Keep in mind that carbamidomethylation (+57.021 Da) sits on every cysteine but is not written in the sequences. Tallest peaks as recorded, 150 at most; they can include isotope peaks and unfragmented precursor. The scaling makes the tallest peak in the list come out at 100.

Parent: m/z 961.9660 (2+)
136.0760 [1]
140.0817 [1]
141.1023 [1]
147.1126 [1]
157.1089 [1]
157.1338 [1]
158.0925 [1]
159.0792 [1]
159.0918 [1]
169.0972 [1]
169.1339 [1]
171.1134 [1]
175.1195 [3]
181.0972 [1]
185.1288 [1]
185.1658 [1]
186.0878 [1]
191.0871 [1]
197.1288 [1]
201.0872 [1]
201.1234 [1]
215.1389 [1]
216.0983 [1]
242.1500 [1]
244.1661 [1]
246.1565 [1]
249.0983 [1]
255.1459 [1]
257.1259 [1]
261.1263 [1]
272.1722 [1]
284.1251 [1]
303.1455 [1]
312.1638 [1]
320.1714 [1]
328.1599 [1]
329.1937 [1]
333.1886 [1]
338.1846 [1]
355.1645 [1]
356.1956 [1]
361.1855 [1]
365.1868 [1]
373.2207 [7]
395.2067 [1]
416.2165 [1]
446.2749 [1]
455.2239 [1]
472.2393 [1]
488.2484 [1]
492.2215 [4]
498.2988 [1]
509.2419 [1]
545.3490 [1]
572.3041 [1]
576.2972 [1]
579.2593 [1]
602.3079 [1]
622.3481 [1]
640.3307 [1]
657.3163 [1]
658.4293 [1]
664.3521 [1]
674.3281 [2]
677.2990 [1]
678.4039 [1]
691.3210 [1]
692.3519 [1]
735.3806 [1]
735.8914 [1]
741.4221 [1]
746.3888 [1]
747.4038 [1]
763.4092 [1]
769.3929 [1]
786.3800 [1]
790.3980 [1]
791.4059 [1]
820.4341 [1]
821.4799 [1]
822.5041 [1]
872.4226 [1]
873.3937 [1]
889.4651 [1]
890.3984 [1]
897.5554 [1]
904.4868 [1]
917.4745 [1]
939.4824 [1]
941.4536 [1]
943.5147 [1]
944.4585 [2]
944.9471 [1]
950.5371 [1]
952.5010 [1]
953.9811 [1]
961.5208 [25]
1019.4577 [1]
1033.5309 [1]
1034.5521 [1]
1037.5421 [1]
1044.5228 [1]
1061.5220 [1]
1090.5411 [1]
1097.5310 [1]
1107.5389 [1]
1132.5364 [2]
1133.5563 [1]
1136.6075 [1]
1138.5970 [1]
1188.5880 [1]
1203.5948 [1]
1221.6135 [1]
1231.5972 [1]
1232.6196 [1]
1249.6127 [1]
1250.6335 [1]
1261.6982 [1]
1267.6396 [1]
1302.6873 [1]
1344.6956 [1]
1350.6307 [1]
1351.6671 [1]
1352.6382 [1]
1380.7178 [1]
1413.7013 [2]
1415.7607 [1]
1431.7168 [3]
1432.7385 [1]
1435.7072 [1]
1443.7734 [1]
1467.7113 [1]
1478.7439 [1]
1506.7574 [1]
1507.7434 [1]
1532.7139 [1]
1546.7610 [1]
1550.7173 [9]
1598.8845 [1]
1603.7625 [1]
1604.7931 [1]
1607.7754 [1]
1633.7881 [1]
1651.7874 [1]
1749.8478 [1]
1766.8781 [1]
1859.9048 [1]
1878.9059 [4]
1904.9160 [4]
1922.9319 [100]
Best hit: YRGDSLVLESEWDTPR [very strong, 99%]
Chemical formula: C84H127N23O29 | Mass error: +0.2 ppm | Matched intensity: 65% | Protein's organism: Streptomyces rimosus | Precursor neutral mass: 1921.917 Da | Order not fixed by the main ion series: Y1-R2, G3-D4, S10-E11
Marked peaks:
* 175.1195 = y(1)
* 272.1722 = y(2)
* 373.2207 = y(3)
* 488.2484 = y(4)
* 674.3281 = y(5)
* 890.3984 = y(7)
* 1132.5364 = y(9)
* 1231.5972 = y(10)
* 1344.6956 = y(11)
* 1431.7168 = y(12)
* 1603.7625 = y(14)
* 320.1714 = b(2)
* 492.2215 = b(4)
* 579.2593 = b(5)
* 791.4059 = b(7)
* 904.4868 = b(8)
* 1033.5309 = b(9)
* 1249.6127 = b(11)
* 1550.7173 = b(13)
* 157.1089 = y(1)-H2O
* 158.0925 = y(1)-NH3
* 255.1459 = y(2)-NH3
* 356.1956 = y(3)-NH3
* 1413.7013 = y(12)-H2O
* 303.1455 = b(2)-NH3
* 1532.7139 = b(13)-H2O
* 763.4092 = a(7)
* 1221.6135 = a(11)
* 1922.9319 = precursor
* 136.0760 = Imm-Y
* 159.0918 = Imm-W

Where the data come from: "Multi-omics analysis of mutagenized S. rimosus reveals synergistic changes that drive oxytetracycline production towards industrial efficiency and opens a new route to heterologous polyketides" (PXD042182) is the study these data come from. The origin of the sample is Streptomyces rimosus subsp. rimosus. Glass-bead lysis in ammonium bicarbonate, trifluoroethanol, DTT/iodoacetamide, trypsin digestion, SepPak cleanup; nanoLC C18 67 min gradient on Q Exactive Plus, data-dependent top 10 HCD; MaxQuant label-free quantification. Conditions of this sample: material: cells. Protease for the digest: trypsin. Processing: isotope clusters collapsed and converted to charge 1; other peaks left as measured.